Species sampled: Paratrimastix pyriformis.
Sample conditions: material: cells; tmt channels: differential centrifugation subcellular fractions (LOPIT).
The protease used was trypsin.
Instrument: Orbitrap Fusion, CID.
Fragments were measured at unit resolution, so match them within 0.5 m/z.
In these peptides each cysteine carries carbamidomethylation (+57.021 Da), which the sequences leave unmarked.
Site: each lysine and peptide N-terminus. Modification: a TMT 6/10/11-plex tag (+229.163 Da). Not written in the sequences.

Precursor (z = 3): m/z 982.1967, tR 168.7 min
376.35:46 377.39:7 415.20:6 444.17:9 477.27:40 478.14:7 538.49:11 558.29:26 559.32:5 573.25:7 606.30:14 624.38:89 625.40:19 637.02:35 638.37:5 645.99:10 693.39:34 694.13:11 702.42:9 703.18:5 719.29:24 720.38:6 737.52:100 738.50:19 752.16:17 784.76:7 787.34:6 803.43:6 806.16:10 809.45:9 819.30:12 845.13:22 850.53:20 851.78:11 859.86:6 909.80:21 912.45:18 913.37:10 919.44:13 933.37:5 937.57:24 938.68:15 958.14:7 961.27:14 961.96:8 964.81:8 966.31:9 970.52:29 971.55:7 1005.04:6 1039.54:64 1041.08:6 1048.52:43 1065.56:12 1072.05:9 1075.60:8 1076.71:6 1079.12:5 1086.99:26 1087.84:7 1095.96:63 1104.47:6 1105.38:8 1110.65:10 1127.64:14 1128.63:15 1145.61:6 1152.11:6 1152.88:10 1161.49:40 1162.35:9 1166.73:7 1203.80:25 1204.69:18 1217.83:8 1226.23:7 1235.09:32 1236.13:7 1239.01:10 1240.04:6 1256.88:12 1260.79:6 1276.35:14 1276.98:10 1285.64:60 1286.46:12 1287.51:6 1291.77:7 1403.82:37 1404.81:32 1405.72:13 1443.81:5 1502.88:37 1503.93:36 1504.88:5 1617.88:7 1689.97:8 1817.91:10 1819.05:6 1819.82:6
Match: ITNPEQYQSIVDAEW(kyn)SIIFTK (good)
Modified residues: oxidation to kynurenine on W15; Molecular formula: C129[13C]8H212N28[15N]2O41; Explained intensity: 61%; Backbone bonds with an ion: 18 of 20; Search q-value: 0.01; From protein: T-complex protein 1 subunit eta (PAPYR_10108, A0ABQ8U6R9)
Peak annotations:
y1 376.35
y2 477.27
y3 624.38
y4 737.52
y5 850.53
y6 937.57
y7 1127.64
y8 1256.88
y17++ 1145.61
b2 444.17
b3 558.29
b6 912.45
b7 1075.60
b7++ 538.49
b8 1203.80
b9++ 645.99
b10 1403.82
b10++ 702.42
b11 1502.88
b11++ 752.16
b12 1617.88
b12++ 809.45
b13++ 845.13
b14 1817.91
b14++ 909.80
b17++ 1104.47
b18++ 1161.49
b19++ 1235.09
b20++ 1285.64
y7-NH3 1110.65
y16-H2O++ 1072.05
b4-NH3 638.37
b10-H2O++ 693.39
b18-H2O++ 1152.11
b20-H2O++ 1276.35
y1 iso1 377.39
y2 iso1 478.14
b3 iso1 559.32
y3 iso1 625.40
y4 iso1 738.50
b6 iso1 913.37
y6 iso1 938.68
b7 iso1 1076.71
b8 iso1 1204.69
b10 iso1 1404.81
b11 iso1 1503.93
b14 iso1 1819.05